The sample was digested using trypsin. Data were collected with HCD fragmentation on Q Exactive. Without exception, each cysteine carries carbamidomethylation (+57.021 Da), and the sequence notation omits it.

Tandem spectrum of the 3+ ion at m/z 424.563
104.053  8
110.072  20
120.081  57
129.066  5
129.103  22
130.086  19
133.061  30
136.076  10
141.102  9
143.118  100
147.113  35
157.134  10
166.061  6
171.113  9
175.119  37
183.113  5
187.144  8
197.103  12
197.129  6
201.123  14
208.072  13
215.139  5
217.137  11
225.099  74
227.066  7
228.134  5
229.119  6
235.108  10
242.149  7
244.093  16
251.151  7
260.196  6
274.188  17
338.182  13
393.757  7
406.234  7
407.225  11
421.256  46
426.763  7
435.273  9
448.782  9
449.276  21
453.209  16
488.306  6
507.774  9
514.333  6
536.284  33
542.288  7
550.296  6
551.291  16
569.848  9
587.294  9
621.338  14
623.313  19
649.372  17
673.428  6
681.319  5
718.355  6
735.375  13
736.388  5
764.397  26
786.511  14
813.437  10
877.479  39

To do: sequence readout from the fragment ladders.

At charge 3+, a precursor m/z of 424.563 gives a neutral mass of 1270.667 Da.

In the y series, reading runs from the C-terminus and begins at water plus a proton (19.018):
y1 175.119: +156.101 = R
y2 274.188: +99.069 = V
y3 421.256: +147.068 = F
y4 536.284: +115.028 = D
y5 649.372: +113.088 = L/I
y6 764.397: +115.025 = D
y7 877.479: +113.082 = L/I
Gap from the last y ion to MH+: 394.20 = a gap of unknown composition

With a proton (1.007) as the starting point, the b ladder from the N-terminus reads:
b2 171.113: +170.106 = possibly A + V, or G + L/I (order not shown)
b ion 623.313: +452.200 = a gap of unknown composition

Given the precursor mass, the b ion at 171.113 and the y ion at 877.479 break bonds that are 224.09 apart: possibly H + S (order not shown)

These singly charged ions give only part of the sequence: [170.106 Da][224.09 Da]LDLDFVR. L is written for L/I.

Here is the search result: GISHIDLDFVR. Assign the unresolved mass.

GI weighs 170.106, for the gap of 170.106.
SH weighs 224.091, for the gap of 224.09.
Total: 1270.667 Da calculated, 1270.667 Da from the precursor.

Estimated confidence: 0.99
Fragment matches:
y(1): 175.12
y(2): 274.19
y(3): 421.26
y(4): 536.28
y(5): 649.37
y(6): 764.40
y(7): 877.48
y(8) 2+: 507.77
y(9) 2+: 551.29
b(2): 171.11
b(6): 623.31
y(9)-H2O 2+: 542.29
a(2): 143.12
internal-IS-H2O: 183.11
internal-SH-CO: 197.10
internal-IS: 201.12
internal-SH: 225.10
internal-ID: 229.12
internal-HI: 251.15
internal-ISH: 338.18
internal-SHID: 453.21
imm. H: 110.07
imm. F: 120.08